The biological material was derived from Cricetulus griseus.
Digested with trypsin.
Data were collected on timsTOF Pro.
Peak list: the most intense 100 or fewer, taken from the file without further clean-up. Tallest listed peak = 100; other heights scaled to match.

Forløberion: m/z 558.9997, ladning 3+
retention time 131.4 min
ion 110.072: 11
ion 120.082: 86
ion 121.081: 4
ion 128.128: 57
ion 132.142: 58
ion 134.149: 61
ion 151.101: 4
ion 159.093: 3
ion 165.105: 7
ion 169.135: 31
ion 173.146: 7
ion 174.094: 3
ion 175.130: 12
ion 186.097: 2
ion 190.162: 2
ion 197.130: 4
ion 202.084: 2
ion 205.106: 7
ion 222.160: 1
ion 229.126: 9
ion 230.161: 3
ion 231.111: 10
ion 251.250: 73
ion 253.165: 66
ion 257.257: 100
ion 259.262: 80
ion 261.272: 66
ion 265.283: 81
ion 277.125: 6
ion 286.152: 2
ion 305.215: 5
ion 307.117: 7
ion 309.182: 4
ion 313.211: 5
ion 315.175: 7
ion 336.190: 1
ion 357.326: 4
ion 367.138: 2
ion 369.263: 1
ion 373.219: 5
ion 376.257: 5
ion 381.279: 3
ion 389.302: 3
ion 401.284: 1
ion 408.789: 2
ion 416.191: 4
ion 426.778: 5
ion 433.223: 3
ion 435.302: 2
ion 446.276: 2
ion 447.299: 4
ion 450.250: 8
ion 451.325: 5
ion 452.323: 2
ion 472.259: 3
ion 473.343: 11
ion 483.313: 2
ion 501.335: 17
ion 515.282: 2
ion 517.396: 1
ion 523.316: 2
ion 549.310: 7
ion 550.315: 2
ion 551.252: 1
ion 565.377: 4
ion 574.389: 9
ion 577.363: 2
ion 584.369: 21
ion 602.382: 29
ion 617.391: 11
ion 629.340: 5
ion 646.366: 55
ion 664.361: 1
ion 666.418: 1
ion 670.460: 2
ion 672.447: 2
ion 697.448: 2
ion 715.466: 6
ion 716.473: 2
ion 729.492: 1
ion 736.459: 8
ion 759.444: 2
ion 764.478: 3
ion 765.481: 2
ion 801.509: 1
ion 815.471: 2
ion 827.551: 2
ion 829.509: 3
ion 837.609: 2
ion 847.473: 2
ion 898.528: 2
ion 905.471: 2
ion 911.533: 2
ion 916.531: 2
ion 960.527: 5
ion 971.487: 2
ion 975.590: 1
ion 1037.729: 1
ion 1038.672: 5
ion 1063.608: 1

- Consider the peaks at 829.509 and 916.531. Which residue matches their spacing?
  A residue mass of 87.032, that of serine (S), matches the observed gap of 87.022.

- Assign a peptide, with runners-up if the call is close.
  (+304.21)-PVTLNSIPVFQR
Probability correct: 99%

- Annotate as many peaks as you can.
  120.082  immonium F
128.128  reporter ion
132.142  reporter ion
134.149  reporter ion
286.152  y2-NH3
305.215  intact tag
315.175  y5-NH3²⁺
433.223  y3-NH3
450.250  y3
473.343  a2
501.335  b2
549.310  y4
550.315  y4+i
574.389  a3
584.369  b3-H2O
602.382  b3
629.340  y5-NH3
646.366  y5
697.448  b4-H2O
715.466  b4
716.473  b4+i
759.444  y6
801.509  a5
829.509  b5
898.528  b6-H2O
916.531  b6
960.527  y8

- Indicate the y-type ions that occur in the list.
  y3, y4, y5, y6 and y8.